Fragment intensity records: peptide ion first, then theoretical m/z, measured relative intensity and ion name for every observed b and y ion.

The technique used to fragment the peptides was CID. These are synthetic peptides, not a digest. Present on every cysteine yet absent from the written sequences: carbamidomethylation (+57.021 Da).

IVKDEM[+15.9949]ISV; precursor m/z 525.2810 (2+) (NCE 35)
205.118 33 y(2)
213.160 24 b(2)
293.166 1 b(5)++
318.202 8 y(3)
341.255 3 b(3)
366.683 2 b(6)++
419.205 1 y(7)++
423.225 13 b(7)++
456.282 4 b(4)
465.238 9 y(4)
466.742 83 b(8)++
468.739 2 y(8)++
585.324 7 b(5)
594.280 1 y(5)
709.307 7 y(6)
732.360 19 b(6)
837.402 100 y(7)
845.444 75 b(7)
932.476 16 b(8)
936.471 4 y(8)

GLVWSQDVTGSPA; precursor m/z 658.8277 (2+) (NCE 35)
187.108 9 y(2)
270.181 17 b(3)
274.140 6 y(3)
331.161 12 y(4)
432.209 39 y(5)
456.261 47 b(4)
531.277 10 y(6)
543.293 14 b(5)
646.304 43 y(7)
671.351 26 b(6)
774.363 10 y(8)
786.378 9 b(7)
861.395 100 y(9)
885.446 60 b(8)
986.494 36 b(9)
1043.516 11 b(10)
1047.474 41 y(10)
1130.548 73 b(11)
1146.543 1 y(11)

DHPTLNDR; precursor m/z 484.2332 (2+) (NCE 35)
175.119 3 y(1)
226.100 1 b(4)++
253.093 53 b(2)
259.140 1 y(4)++
290.146 1 y(2)
350.146 1 b(3)
358.190 7 y(6)++
397.177 1 b(7)++
404.189 2 y(3)
426.720 10 y(7)++
451.194 1 b(4)
517.273 2 y(4)
564.278 1 b(5)
618.321 5 y(5)
678.321 1 b(6)
715.373 100 y(6)
793.348 3 b(7)

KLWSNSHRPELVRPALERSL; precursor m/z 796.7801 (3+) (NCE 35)
242.186 1 b(2)
258.152 1 b(4)++
309.184 1 y(5)++
315.174 1 b(5)++
375.235 12 y(3)
393.229 2 y(7)++
427.219 1 b(7)++
428.266 3 b(3)
471.280 3 y(8)++
504.278 2 y(4)
505.270 3 b(8)++
515.298 3 b(4)
520.814 16 y(9)++
577.356 39 y(10)++
617.362 3 y(5)
618.318 3 b(10)++
629.341 3 b(5)
674.860 5 b(11)++
688.399 4 y(6)
690.404 22 y(12)++
716.373 29 b(6)
724.394 48 b(12)++
768.454 9 y(13)++
785.452 100 y(7)
802.444 6 b(13)++
836.984 10 y(14)++
850.971 6 b(14)++
853.432 5 b(7)
880.500 5 y(15)++
886.489 3 b(15)++
937.521 5 y(16)++
941.553 1 y(8)
943.031 8 b(16)++
981.037 8 y(17)++
1007.553 41 b(17)++
1009.533 18 b(8)
1040.621 1 y(9)
1074.077 13 y(18)++
1085.603 1 b(18)++
1106.585 2 b(9)
1130.619 5 y(19)++
1153.705 1 y(10)
1235.628 24 b(10)
1282.748 1 y(11)
1348.712 1 b(11)
1379.801 1 y(12)
1447.781 1 b(12)
1603.882 1 b(13)

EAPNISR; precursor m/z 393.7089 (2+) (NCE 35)
175.119 9 y(1)
201.087 6 b(2)
245.143 1 y(4)++
262.151 84 y(2)
293.669 100 y(5)++
298.140 1 b(3)
329.188 1 y(6)++
375.235 10 y(3)
412.183 2 b(4)
489.278 4 y(4)
525.267 1 b(5)
586.331 15 y(5)
612.299 5 b(6)
657.368 5 y(6)

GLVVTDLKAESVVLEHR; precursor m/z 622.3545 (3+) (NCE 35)
175.119 1 y(1)
221.114 1 y(3)++
270.181 10 b(3)
277.656 2 y(4)++
312.178 7 y(2)
327.190 5 y(5)++
369.250 4 b(4)
376.724 1 y(6)++
413.755 1 b(8)++
420.240 2 y(7)++
441.220 11 y(3)
449.274 1 b(9)++
470.297 2 b(5)
520.280 2 y(9)++
554.305 20 y(4)
557.311 4 b(11)++
584.328 6 y(10)++
585.324 2 b(6)
606.845 2 b(12)++
640.870 7 y(11)++
653.373 17 y(5)
656.380 4 b(13)++
698.383 12 y(12)++
698.408 12 b(7)
712.922 1 b(14)++
748.907 84 y(13)++
752.441 3 y(6)
777.443 1 b(15)++
798.441 100 y(14)++
826.503 2 b(8)
839.473 6 y(7)
845.972 2 b(16)++
847.975 47 y(15)++
897.540 1 b(9)
904.517 1 y(16)++
968.516 1 y(8)
1026.583 2 b(10)
1039.553 3 y(9)
1113.615 3 b(11)
1167.648 1 y(10)
1212.683 4 b(12)
1280.732 1 y(11)
1311.752 1 b(13)
1395.759 1 y(12)
1424.836 1 b(14)
1496.807 1 y(13)
1553.879 1 b(15)

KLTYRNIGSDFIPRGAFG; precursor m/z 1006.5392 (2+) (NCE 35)
294.145 1 y(3)
343.234 1 b(3)
351.166 1 y(4)
490.253 2 y(9)++
506.297 1 b(4)
507.267 1 y(5)
517.293 1 b(9)++
562.280 1 y(11)++
604.320 14 y(6)
648.341 1 b(11)++
662.398 4 b(5)
717.404 4 y(7)
753.894 2 y(14)++
776.441 4 b(6)
831.460 10 b(14)++
835.426 4 y(15)++
859.970 2 b(15)++
864.473 100 y(8)
885.950 5 y(16)++
889.525 4 b(7)
895.489 5 b(16)++
942.492 8 y(17)++
946.547 5 b(8)
969.023 17 b(17)++
979.500 5 y(9)
1033.579 1 b(9)
1066.532 2 y(10)
1123.553 9 y(11)
1148.606 81 b(10)
1236.637 5 y(12)
1295.674 5 b(11)
1350.680 8 y(13)
1408.758 15 b(12)
1505.811 1 b(13)
1506.781 1 y(14)
1661.912 1 b(14)
1669.844 1 y(15)
1718.934 1 b(15)
1770.892 1 y(16)
1789.971 1 b(16)
1883.976 1 y(17)

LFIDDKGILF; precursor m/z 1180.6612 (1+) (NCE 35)
374.244 1 b(3)
449.276 1 y(4)
489.271 4 b(4)
577.371 9 y(5)
604.298 10 b(5)
692.398 11 y(6)
732.393 19 b(6)
789.414 29 b(7)
807.425 6 y(7)
902.498 92 b(8)
920.509 5 y(8)
1015.582 100 b(9)
1067.577 1 y(9)

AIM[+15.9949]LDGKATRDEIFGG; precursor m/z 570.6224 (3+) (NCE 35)
185.128 1 b(2)
280.129 8 y(3)
332.164 3 b(3)
373.199 1 b(7)++
393.213 1 y(4)
397.196 1 y(7)++
408.718 1 b(8)++
445.248 1 b(4)
459.242 1 b(9)++
483.238 1 y(9)++
522.256 1 y(5)
537.292 3 b(10)++
547.285 3 y(10)++
560.275 2 b(5)
594.806 2 b(11)++
617.296 1 b(6)
633.310 4 y(12)++
637.283 1 y(6)
659.327 4 b(12)++
689.852 14 y(13)++
715.869 64 b(13)++
745.391 1 b(7)
763.369 47 y(14)++
789.403 100 b(14)++
793.384 1 y(7)
816.428 1 b(8)
817.914 15 b(15)++
894.432 1 y(8)
917.476 1 b(9)
965.469 1 y(9)
1073.577 1 b(10)
1093.564 1 y(10)
1150.585 1 y(11)
1188.604 1 b(11)
1265.612 1 y(12)
1317.647 1 b(12)

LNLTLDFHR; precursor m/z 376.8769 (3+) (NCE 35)
156.593 2 y(2)++
175.119 29 y(1)
228.134 46 b(2)
230.127 48 y(3)++
287.640 6 y(4)++
312.178 8 y(2)
341.218 26 b(3)
344.182 53 y(5)++
394.706 71 y(6)++
442.266 20 b(4)
459.246 5 y(3)
508.270 100 y(8)++
555.350 1 b(5)
574.273 10 y(4)
670.377 6 b(6)
687.357 6 y(5)
788.405 4 y(6)